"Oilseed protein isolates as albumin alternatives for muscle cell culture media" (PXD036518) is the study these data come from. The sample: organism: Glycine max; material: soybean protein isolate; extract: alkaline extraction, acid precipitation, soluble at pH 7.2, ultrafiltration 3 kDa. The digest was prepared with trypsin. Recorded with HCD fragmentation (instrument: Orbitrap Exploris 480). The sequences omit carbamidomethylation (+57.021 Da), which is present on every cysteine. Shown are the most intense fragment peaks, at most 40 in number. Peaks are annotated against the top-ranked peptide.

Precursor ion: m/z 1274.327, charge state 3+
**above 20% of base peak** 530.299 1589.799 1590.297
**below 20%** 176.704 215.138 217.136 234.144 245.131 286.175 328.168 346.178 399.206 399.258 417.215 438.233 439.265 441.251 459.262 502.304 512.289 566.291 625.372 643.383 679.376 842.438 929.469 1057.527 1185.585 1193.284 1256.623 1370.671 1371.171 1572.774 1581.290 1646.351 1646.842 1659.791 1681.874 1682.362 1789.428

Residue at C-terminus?
Lysine, i.e. K.

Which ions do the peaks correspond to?
234.14 y2
438.23 y4
566.29 y5
679.38 y6
842.44 y7
929.47 y8
1057.53 y9
1185.59 y10
1256.62 y11
1572.77 y14
1659.79 y15
1370.67 y24²⁺
1589.80 y28²⁺
1646.35 y29²⁺
245.13 b2
346.18 b3
459.26 b4
530.30 b5
643.38 b6
1581.29 y28-NH3²⁺
328.17 b3-H2O
441.25 b4-H2O
512.29 b5-H2O
625.37 b6-H2O
217.14 a2
502.30 a5
215.14 internal-IT
286.18 internal-TLA
399.26 internal-ITLA
439.27 internal-PVNK
1371.17 y24²⁺ isotope
1590.30 y28²⁺ isotope
1646.84 y29²⁺ isotope

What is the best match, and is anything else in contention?
MITLAIPVNKPGRFESFFLSSTQAQQSYLQGFSK (confidence 0.99)

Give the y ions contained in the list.
y2, y4, y5, y6, y7, y8, y9, y10, y11, y14, y15, y24, y28 and y29.

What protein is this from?
Beta-conglycinin alpha' subunit (CG-1, P11827, Glycine max), residues 322 to 355 (shared; other genes: 5).

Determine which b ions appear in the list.
b2, b3, b4, b5 and b6.

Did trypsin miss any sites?
Cleavage was missed after R13, for a total of 1.